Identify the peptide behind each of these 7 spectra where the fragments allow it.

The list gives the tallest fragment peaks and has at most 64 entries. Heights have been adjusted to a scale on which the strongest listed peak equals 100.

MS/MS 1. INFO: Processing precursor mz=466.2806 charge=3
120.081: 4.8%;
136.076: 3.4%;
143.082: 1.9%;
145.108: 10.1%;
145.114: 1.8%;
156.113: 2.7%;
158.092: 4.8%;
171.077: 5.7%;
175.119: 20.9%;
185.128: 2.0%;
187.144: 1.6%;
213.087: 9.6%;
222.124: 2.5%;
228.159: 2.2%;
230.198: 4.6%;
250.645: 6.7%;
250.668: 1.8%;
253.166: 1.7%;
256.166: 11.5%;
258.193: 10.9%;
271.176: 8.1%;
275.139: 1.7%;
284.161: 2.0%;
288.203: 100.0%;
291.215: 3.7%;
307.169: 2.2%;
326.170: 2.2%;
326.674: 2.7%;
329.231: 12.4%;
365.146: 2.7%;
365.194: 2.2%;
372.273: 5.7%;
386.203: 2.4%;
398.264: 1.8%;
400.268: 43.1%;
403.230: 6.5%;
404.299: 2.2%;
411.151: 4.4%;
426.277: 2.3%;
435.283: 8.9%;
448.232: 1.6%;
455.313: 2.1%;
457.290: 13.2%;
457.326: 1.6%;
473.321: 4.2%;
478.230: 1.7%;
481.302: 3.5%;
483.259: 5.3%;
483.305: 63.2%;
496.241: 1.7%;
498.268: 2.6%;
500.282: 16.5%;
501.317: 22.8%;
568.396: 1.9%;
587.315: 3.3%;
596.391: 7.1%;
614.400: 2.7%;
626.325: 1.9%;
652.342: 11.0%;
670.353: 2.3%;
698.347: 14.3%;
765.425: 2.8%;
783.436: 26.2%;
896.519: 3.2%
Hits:
1. [+144.1021]-IAATILT[-18.0106]SPDLR 0.85
PTMs: an iTRAQ 4-plex tag on the N-terminus and dehydration on T7
Error: -0.6 ppm
Annotation:
175.119  y1
288.203  y2
403.230  y3
500.282  y4
250.645  y4 2+
587.315  y5
670.353  y6
783.436  y7
896.519  y8
258.193  b1
329.231  b2
400.268  b3
501.317  b4
614.400  b5
158.092  y1-NH3
271.176  y2-NH3
386.203  y3-NH3
483.259  y4-NH3
652.342  y6-H2O
326.674  y6-H2O 2+
765.425  y7-H2O
483.305  b4-H2O
596.391  b5-H2O
230.198  a1
372.273  a3
473.321  a4
143.082  internal-AA
171.077  internal-T[-18.0106]S
213.087  internal-PD
284.161  internal-LT[-18.0106]S
326.170  internal-PDL
145.108  whole tag

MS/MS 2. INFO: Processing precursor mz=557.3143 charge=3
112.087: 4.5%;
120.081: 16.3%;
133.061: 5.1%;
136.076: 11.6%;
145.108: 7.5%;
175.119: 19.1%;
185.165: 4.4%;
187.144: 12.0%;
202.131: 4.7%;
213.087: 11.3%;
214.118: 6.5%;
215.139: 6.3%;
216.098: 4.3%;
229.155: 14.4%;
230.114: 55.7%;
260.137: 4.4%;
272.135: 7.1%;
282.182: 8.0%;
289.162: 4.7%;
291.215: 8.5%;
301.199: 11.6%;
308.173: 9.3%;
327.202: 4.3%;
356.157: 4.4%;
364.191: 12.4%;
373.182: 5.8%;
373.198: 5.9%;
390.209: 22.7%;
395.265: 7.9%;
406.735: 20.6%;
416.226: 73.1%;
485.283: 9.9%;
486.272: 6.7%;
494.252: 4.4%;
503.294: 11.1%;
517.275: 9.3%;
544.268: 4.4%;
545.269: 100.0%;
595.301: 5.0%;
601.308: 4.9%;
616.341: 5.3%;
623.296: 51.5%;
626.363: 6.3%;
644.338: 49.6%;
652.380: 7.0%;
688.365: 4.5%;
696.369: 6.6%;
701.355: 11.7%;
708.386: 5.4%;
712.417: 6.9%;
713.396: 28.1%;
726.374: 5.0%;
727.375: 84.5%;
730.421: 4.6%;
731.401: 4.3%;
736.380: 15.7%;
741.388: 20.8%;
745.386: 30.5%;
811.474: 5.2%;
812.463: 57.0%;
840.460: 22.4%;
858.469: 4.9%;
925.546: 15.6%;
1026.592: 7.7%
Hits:
1. [+144.1021]-GVDEVTIVN[-17.0265]ILTNR 0.70
Annotation:
175.119  y1
289.162  y2
390.209  y3
503.294  y4
713.396  y6
812.463  y7
406.735  y7 2+
925.546  y8
1026.592  y9
202.131  b1
301.199  b2
416.226  b3
545.269  b4
644.338  b5
745.386  b6
858.469  b7
272.135  y2-NH3
373.182  y3-NH3
485.283  y4-H2O
486.272  y4-NH3
696.369  y6-NH3
727.375  b6-H2O
840.460  b7-H2O
517.275  a4
616.341  a5
187.144  internal-TI-CO
215.139  internal-TI
216.098  internal-TN
112.087  R-NH3 immonium
145.108  whole tag

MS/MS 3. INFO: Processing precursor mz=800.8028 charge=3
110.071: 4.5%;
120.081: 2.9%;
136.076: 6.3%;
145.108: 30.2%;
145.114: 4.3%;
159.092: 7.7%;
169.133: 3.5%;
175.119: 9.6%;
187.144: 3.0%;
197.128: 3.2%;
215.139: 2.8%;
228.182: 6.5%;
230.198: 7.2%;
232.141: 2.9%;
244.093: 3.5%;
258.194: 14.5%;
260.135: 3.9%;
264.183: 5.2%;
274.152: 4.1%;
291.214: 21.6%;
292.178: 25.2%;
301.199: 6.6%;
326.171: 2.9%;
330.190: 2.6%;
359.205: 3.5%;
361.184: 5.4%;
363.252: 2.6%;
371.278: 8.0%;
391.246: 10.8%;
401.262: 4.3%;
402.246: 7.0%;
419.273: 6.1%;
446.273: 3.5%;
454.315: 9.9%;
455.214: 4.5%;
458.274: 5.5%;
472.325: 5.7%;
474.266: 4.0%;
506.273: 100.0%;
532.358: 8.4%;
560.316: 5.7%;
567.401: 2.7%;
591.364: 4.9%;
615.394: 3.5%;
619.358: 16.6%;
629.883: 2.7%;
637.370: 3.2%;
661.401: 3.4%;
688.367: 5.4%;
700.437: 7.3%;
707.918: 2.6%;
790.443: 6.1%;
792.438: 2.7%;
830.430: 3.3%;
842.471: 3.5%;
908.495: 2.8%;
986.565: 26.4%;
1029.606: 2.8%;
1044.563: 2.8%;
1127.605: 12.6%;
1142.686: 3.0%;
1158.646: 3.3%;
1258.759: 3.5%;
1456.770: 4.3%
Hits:
1. [+144.1021]-LITIN[+0.9840]QQWK[+144.1021]PVEELQK[+144.1021] 0.99
PTMs: an iTRAQ 4-plex tag on the N-terminus, deamidation on N5, an iTRAQ 4-plex tag on K9 and an iTRAQ 4-plex tag on K16
Error: +3.2 ppm
Annotation:
291.214  y1
419.273  y2
532.358  y3
661.401  y4
790.443  y5
986.565  y7
1258.759  y8
629.883  y8 2+
908.495  y12 2+
258.194  b1
371.278  b2
472.325  b3
700.437  b5
707.918  b9 2+
401.262  y2-H2O
402.246  y2-NH3
842.471  y11-NH3 2+
454.315  b3-H2O
567.401  b4-H2O
230.198  a1
326.171  internal-PVE
455.214  internal-PVEE
159.092  W immonium
145.108  whole tag

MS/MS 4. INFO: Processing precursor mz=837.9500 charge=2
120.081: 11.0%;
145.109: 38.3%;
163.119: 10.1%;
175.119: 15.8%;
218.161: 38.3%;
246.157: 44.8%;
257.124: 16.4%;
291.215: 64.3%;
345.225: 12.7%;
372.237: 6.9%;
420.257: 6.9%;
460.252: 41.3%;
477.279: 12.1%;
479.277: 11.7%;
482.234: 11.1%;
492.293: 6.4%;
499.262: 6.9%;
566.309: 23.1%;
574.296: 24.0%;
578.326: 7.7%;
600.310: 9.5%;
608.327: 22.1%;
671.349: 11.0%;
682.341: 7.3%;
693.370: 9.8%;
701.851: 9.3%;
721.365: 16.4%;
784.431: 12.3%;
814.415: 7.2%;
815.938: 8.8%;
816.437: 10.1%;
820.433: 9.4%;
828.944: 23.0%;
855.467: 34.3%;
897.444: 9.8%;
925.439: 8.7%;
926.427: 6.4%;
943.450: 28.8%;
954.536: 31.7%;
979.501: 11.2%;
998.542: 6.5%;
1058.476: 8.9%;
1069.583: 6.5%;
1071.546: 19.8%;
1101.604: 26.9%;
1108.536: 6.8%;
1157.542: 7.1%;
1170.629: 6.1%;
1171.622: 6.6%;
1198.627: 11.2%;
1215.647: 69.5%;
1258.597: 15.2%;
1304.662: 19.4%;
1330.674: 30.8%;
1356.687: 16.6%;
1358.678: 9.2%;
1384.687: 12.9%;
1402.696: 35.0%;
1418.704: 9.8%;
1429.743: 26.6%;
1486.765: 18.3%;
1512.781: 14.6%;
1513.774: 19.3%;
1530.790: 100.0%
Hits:
1. [+144.1021]-TVDNFVALATGEK[+144.1021] with a sodium ion in place of a proton (+21.982 Da) (unlocalised) 0.90
Annotation:
291.215  y1
499.262  y3
600.310  y4
671.349  y5
784.431  y6
855.467  y7
954.536  y8
1101.604  y9
1215.647  y10
608.327  y10 2+
1330.674  y11
1429.743  y12
246.157  b1
345.225  b2
460.252  b3
574.296  b4
721.365  b5
820.433  b6
1384.687  b12
482.234  y3-NH3
1198.627  y10-NH3
218.161  a1
693.370  a5
1356.687  a12
828.944  p-H2O 2+
120.081  F immonium
145.109  whole tag

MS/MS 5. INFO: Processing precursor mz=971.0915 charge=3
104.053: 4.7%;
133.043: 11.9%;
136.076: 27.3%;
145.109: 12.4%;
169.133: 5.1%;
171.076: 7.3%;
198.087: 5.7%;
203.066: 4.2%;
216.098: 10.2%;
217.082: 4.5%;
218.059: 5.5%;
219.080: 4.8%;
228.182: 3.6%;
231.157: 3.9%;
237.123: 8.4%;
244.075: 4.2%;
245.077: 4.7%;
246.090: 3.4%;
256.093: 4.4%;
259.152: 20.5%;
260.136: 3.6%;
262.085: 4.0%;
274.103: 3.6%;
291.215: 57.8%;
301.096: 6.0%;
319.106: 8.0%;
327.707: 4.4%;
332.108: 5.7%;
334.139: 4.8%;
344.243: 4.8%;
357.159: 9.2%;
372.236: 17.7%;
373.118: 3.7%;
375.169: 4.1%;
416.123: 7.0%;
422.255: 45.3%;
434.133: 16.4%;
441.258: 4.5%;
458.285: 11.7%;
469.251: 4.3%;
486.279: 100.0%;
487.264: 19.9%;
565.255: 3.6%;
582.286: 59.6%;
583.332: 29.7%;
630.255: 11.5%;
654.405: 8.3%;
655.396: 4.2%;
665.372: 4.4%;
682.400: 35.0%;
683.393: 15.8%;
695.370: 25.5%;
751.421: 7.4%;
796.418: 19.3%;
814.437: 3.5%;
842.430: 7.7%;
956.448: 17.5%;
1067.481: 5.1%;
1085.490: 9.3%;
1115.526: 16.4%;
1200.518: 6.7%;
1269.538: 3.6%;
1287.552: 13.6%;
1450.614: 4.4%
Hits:
1. [+144.1021]-NLNPVC[+57.0215]GTDMNTYSN[+0.9840]EC[+57.0215]TLC[+57.0215]MK[+144.1021] 0.99
PTMs: an iTRAQ 4-plex tag on the N-terminus, carbamidomethylation on C6, deamidation on N15, carbamidomethylation on C17, carbamidomethylation on C20 and an iTRAQ 4-plex tag on K22
Error: -1.5 ppm
Annotation:
291.215  y1
422.255  y2
582.286  y3
695.370  y4
796.418  y5
956.448  y6
1085.490  y7
1200.518  y8
1287.552  y9
1450.614  y10
259.152  b1
372.236  b2
486.279  b3
583.332  b4
682.400  b5
842.430  b6
1115.526  b9
565.255  y3-NH3
1067.481  y7-H2O
1269.538  y9-H2O
469.251  b3-NH3
665.372  b5-NH3
231.157  a1
344.243  a2
458.285  a3
654.405  a5
814.437  a6
198.087  internal-NT-H2O
203.066  internal-SN[+0.9840]
216.098  internal-NT
217.082  internal-TD
218.059  internal-C[+57.0215]G
244.075  internal-C[+57.0215]T-H2O
245.077  internal-N[+0.9840]E
246.090  internal-MN
256.093  internal-GTD-H2O
262.085  internal-C[+57.0215]T
274.103  internal-GTD
301.096  internal-C[+57.0215]GT-H2O
319.106  internal-C[+57.0215]GT
332.108  internal-SN[+0.9840]E
357.159  internal-PVC[+57.0215]
375.169  internal-C[+57.0215]TL
434.133  internal-C[+57.0215]GTD
630.255  internal-PVC[+57.0215]GTD
104.053  M immonium
133.043  C(cam) immonium
136.076  Y immonium
145.109  whole tag

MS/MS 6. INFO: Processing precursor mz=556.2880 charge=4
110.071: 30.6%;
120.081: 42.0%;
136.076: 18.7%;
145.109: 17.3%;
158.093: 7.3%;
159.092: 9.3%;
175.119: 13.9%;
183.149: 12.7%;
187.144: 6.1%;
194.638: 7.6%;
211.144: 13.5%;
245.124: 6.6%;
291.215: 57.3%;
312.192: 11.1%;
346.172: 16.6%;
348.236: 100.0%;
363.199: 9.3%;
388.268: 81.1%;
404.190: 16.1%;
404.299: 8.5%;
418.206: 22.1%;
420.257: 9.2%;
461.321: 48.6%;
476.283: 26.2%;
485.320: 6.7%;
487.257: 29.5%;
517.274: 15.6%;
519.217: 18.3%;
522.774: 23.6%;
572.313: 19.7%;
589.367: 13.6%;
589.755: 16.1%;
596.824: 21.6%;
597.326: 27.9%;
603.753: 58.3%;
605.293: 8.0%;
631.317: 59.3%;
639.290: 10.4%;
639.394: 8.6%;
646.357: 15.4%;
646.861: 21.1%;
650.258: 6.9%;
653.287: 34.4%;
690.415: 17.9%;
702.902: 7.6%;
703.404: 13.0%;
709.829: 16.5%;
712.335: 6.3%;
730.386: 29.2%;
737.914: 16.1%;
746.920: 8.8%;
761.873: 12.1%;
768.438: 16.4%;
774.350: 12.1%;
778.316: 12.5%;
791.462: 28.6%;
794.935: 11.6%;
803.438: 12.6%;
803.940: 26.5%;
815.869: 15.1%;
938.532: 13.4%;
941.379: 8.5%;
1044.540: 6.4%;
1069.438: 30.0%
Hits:
1. [+144.1021]-GSN[+0.9840]DMQYQHVIETLIGK[+144.1021] 0.95
PTMs: an iTRAQ 4-plex tag on the N-terminus, deamidation on N3 and an iTRAQ 4-plex tag on K17
Error: -2.9 ppm
Annotation:
291.215  y1
348.236  y2
461.321  y3
404.190  b3
519.217  b4
650.258  b5
778.316  b6
941.379  b7
1069.438  b8
603.753  b9 2+
653.287  b10 2+
709.829  b11 2+
774.350  b12 2+
815.869  b13-H2O 2+
110.071  H immonium
136.076  Y immonium
145.109  whole tag

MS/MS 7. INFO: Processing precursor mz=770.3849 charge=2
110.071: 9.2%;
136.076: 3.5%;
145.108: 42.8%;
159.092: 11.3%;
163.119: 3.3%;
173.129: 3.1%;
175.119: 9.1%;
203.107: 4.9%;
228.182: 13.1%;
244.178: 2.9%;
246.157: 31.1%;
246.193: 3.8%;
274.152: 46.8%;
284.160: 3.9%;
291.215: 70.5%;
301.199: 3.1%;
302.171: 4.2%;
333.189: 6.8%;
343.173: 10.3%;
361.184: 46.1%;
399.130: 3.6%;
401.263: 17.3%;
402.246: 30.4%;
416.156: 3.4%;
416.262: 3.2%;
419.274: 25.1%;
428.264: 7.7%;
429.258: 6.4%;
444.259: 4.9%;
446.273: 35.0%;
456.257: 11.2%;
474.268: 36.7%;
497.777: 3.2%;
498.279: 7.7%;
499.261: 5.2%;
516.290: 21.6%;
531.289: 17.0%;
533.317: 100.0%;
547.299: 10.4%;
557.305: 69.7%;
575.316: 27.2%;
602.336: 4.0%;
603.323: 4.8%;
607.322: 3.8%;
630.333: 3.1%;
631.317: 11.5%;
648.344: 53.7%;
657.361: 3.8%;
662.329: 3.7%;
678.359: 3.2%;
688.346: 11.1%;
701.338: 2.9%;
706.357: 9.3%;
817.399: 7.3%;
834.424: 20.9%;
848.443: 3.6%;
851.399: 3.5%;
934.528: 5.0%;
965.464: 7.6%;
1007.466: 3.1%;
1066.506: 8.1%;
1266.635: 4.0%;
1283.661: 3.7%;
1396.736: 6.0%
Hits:
1. [+144.1021]-ESLTMWN[+0.9840]NQK[+144.1021] 0.99
PTMs: an iTRAQ 4-plex tag on the N-terminus, deamidation on N7 and an iTRAQ 4-plex tag on K10
Error: -5.9 ppm
Annotation:
291.215  y1
419.274  y2
533.317  y3
648.344  y4
834.424  y5
965.464  y6
1066.506  y7
1266.635  y9
274.152  b1
361.184  b2
474.268  b3
575.316  b4
706.357  b5
1007.466  b7
401.263  y2-H2O
402.246  y2-NH3
516.290  y3-NH3
630.333  y4-H2O
631.317  y4-NH3
817.399  y5-NH3
343.173  b2-H2O
456.257  b3-H2O
557.305  b4-H2O
688.346  b5-H2O
246.157  a1
333.189  a2
446.273  a3
678.359  a5
284.160  internal-SLT-H2O
302.171  internal-SLT
416.156  internal-WN[+0.9840]N
159.092  W immonium
145.108  whole tag

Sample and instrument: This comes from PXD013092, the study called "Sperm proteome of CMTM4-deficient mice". The sample comes from Mus musculus. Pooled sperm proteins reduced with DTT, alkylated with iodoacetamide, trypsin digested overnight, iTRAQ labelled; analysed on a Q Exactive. The sample: material: sperm; itraq mix: Cmtm4 knockout and wild type. Protease: trypsin. Instrument: Q Exactive.